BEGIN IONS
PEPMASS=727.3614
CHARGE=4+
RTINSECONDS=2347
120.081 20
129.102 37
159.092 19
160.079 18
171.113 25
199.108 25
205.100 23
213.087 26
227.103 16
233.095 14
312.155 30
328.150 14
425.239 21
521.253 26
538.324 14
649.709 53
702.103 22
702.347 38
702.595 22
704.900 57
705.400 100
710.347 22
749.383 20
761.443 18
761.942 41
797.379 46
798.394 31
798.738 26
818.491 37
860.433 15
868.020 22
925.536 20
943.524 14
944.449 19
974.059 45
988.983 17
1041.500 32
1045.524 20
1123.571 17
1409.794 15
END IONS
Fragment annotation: 710.347: y5; 797.379: y6 +S; 944.449: y7 +F; 1041.500: y8 +P; 521.253: y8++; 988.983: y15++; 1045.524: y16++ +I; 1123.571: y18++ +GV; 749.383: y18+++; 798.394: y19+++ +F; 860.433: y20+++ +W; 702.103: y22++++ +PE; 199.108: b2 +TP; 328.150: b3 +E; 129.102: y1-H2O; 171.113: a2; 120.081: imm(F); 159.092: imm(W)
Call: TPEWFGVIDSWKKQYPFSYEDRK
ID confidence: strong
Theoretical neutral mass: 2905.4075 Da
Precursor error: +3.1 ppm
Share of listed intensity explained: 39%
Neutral mass: 2905.416 Da
Order taken from the database: G6-V7, D9-Y15, Y19-K23

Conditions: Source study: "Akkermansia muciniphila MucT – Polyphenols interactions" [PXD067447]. The sample was sourced from Akkermansia muciniphila ATCC BAA-835. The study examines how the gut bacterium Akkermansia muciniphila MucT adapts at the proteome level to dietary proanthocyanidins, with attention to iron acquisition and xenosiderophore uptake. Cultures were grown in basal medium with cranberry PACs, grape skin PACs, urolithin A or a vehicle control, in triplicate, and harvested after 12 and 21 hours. Conditions of this sample: strain: MucT (ATCC BAA-835); material: cells; medium: basal medium; treatment: vehicle control; time: 21 h. The protease here was trypsin. The instrument in this experiment was Orbitrap Exploris 480; ions were fragmented by HCD.